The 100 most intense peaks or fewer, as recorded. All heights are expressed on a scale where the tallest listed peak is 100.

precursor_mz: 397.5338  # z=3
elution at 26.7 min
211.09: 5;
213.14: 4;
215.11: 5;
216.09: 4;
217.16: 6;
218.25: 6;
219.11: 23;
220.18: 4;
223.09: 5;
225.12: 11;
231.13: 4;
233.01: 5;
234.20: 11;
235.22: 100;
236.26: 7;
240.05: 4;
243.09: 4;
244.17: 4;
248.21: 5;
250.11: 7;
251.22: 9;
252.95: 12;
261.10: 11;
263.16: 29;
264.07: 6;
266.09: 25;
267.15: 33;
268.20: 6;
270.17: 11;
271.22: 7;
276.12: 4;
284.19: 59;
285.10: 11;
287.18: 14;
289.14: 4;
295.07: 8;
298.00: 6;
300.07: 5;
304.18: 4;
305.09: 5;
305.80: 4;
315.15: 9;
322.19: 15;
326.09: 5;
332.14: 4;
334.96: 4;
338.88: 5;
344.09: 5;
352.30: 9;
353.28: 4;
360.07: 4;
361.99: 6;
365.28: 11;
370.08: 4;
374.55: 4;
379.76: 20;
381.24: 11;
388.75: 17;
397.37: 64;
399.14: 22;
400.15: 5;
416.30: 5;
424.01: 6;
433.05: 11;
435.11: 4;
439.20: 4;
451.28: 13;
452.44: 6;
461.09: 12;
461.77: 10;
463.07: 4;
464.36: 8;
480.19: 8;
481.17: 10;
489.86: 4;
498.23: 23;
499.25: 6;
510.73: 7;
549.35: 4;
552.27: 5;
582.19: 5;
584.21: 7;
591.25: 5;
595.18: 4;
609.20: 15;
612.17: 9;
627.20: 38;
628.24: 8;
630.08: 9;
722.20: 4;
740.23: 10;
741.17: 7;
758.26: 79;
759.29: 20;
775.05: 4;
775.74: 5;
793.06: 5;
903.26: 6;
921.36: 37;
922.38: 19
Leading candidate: AVVYMEVDHK
Reliability: 0.99
PTMs: none
Elemental formula: C53H83N13O16S
Calculated mass: 1189.5801 Da
Mass error: -0.5 ppm
Protein: tRNA nuclease WapA (wapA, Q07833)
Position in protein: 1422-1431
Ion assignments: y2-H2O (266.09) | b3 (270.17) | y2 (284.19) | y6^2+ (379.76) | b4 (433.05) | y7^2+ (461.09) | y4-H2O (480.19) | y4-NH3 (481.17) | y4 (498.23) | y4 13C (499.25) | y8^2+ (510.73) | y5 (627.20) | y5 13C (628.24) | y6 (758.26) | y6 13C (759.29) | y7 (921.36) | y7 13C (922.38)

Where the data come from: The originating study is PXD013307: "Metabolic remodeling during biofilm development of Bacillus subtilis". Sample organism: Bacillus subtilis subsp. subtilis NCIB 3610 = ATCC 6051 = DSM 10. Sample conditions: strain: NCIB 3610; material: pellicle biofilm cells; time: 32 h. Proteolysis: trypsin. MS/MS fragmentation: HCD. MS2 resolution: low (0.5 m/z tolerance).